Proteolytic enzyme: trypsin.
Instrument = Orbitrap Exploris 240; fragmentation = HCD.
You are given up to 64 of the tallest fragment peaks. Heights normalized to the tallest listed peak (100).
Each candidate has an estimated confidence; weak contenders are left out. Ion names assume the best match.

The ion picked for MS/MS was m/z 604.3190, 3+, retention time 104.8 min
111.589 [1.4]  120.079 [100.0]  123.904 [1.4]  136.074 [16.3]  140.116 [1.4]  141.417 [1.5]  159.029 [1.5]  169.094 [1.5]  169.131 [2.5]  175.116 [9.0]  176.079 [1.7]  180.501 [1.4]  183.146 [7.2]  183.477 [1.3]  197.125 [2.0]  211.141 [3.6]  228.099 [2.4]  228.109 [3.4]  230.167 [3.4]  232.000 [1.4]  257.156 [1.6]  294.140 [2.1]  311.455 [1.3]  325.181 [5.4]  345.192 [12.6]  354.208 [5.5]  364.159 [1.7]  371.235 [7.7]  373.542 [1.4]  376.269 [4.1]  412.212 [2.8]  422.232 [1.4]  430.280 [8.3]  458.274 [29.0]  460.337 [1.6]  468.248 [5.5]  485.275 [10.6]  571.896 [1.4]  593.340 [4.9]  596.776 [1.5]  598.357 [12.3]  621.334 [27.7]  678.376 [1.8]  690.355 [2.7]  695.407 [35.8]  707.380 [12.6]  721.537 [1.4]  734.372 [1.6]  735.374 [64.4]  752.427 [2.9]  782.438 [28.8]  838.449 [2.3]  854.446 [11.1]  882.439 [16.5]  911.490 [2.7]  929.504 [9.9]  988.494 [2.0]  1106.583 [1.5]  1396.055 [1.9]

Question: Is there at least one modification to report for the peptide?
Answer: Yes, it is modified: a TMT 6/10/11-plex tag on the N-terminus.

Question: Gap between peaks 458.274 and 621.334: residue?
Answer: gap=163.060; residue=tyrosine (Y); residue mass=163.063

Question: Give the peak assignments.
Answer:
175.116: y1
371.235: y3
485.275: y4
598.357: y5
695.407: y6
782.438: y7
929.504: y8
345.192: b1
458.274: b2
621.334: b3
735.374: b4
882.439: b5
257.156: y2-NH3
354.208: y3-NH3
468.248: y4-NH3
678.376: y6-NH3
911.490: y8-H2O
430.280: a2
593.340: a3
707.380: a4
854.446: a5
169.131: int PV-CO
183.146: int PL-CO
197.125: int PV
211.141: int PL
325.181: int PLN
412.212: int SPLN
422.232: int PLNP
120.079: Imm-F
136.074: Imm-Y
230.167: tag ion

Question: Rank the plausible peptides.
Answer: (+229.16)-DIYNFFSPLNPVR
Match confidence: confident, 99%
Not ruled out: none close

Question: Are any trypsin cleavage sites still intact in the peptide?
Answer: None were missed.

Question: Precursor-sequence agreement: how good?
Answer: The calculated m/z equals 604.3278; accordingly, the error equals -14.6 ppm.

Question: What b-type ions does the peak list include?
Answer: b1, b2, b3, b4 and b5.

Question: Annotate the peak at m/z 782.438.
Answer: m/z 782.438, ion y7, the last 7 residues (SPLNPVR), charge 1+.